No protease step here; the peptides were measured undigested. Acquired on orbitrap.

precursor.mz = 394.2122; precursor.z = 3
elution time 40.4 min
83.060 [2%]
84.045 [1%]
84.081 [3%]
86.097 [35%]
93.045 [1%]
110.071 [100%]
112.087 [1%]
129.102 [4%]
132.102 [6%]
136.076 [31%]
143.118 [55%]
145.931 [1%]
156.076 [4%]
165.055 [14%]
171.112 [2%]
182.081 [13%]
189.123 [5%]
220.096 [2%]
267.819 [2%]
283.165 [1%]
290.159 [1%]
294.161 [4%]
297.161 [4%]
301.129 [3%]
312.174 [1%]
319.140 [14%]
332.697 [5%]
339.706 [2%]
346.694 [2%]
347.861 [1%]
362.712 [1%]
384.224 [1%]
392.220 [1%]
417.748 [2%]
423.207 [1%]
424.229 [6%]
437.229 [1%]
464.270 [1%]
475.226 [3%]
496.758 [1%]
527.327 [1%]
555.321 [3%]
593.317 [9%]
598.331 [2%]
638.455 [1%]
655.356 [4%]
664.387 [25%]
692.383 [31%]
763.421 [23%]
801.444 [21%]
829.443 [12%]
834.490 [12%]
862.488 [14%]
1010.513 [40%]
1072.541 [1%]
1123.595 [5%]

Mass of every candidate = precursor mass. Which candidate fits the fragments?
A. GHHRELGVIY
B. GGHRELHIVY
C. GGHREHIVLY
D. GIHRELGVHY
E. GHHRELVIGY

Option D, GIHRELGVHY.

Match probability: 99%
Fragment assignments:
* 110.071 = immonium H
* 143.118 = a2
* 1010.513 = y8
* 86.097 = immonium L/I
* 136.076 = immonium Y
* 763.421 = b7
* 319.140 = y2
* 862.488 = b8
* 182.081 = y1
* 834.490 = a8
* 593.317 = b5
* 1123.595 = y9
* 297.161 = b5^2
* 301.129 = y2-18
* 475.226 = y4
* 171.112 = b2
* 423.207 = int(HRE)
* 496.758 = y8-18^2
* 437.229 = y7^2
* 84.045 = immonium E-18
* 290.159 = b3-18
* 112.087 = immonium R-17
* 464.270 = b4